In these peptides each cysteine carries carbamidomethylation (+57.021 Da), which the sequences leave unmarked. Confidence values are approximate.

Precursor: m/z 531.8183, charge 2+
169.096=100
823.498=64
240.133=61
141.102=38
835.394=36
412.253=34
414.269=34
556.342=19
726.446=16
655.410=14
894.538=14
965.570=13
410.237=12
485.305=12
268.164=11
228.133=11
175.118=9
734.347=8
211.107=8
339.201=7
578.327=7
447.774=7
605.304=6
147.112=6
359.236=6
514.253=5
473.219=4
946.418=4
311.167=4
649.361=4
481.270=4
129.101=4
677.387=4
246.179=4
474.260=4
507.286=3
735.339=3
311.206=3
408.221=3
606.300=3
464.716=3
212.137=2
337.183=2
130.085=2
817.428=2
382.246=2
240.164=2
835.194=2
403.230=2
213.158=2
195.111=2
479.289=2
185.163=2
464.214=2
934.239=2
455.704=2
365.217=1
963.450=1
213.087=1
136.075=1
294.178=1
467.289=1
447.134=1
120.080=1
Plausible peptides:
- PAAPAVAAPAVK	99%
Modified residues: none | Theoretical neutral mass: 1061.6233 Da | Error: -1.2 ppm | Intensity explained: 76% | Protein match: Calponin homology domain-containing protein (ebp-2, Q9XXA2) | Organism: Caenorhabditis elegans | Stretches of unproven order: P9-A10
Annotated peaks:
ion	m/z
y(1)	147.11
y(2)	246.18
y(4)	414.27
y(5)	485.31
y(6)	556.34
y(7)	655.41
y(8)	726.45
y(9)	823.50
y(9)^2	412.25
y(10)	894.54
y(10)^2	447.77
y(11)	965.57
b(2)	169.10
b(3)	240.13
b(4)	337.18
b(5)	408.22
b(6)	507.29
b(7)	578.33
b(8)	649.36
y(1)-H2O	129.10
y(1)-NH3	130.09
a(2)	141.10
a(3)	212.14
int(PAV)	268.16
int(AAPA)	311.17
int(APAV)	339.20
int(PAVAA)	410.24

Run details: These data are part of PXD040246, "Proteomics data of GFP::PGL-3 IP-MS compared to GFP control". Taxon: Caenorhabditis elegans. Sample details: material: embryos; treatment: heat stress (26 °C); extract: GFP-Trap immunoprecipitation. The peptides result from digestion with trypsin. Instrument: Orbitrap Exploris 480 (fragmentation by HCD).